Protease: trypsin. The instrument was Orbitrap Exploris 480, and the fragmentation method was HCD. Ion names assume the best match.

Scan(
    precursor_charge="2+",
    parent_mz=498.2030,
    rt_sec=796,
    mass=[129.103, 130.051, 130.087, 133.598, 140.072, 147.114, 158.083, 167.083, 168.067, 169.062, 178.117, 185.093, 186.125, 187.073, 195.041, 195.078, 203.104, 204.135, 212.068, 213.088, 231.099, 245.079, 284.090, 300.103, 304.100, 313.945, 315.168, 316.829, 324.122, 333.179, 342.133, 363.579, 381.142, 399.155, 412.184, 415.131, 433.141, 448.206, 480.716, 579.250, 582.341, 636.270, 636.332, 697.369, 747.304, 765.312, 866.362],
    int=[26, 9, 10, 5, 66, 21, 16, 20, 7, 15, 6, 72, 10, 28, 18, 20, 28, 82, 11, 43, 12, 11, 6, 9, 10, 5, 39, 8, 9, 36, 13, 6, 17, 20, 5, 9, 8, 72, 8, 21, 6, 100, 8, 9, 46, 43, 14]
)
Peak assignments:
147.114,y1
204.135,y2
333.179,y3
448.206,y4
579.250,y5
636.270,y6
765.312,y7
866.362,y8
231.099,b2
129.103,y1-H2O
130.087,y1-NH3
186.125,y2-H2O
315.168,y3-H2O
747.304,y7-H2O
213.088,b2-H2O
342.133,b3-H2O
399.155,b4-H2O
203.104,a2
169.062,int EG-H2O
187.073,int EG
245.079,int DE
304.100,int GMD
433.141,int EGMD
Proposed sequence: ETEGMDEGK
Confidence: 99%
Close rivals: none found
Modifications: none
Monoisotopic mass: 994.3913 Da
Share of listed intensity explained: 67%
Cleavages seen: 8 of 8
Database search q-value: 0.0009
Measured neutral mass: 994.391 Da
Termini: one end was not made by the enzyme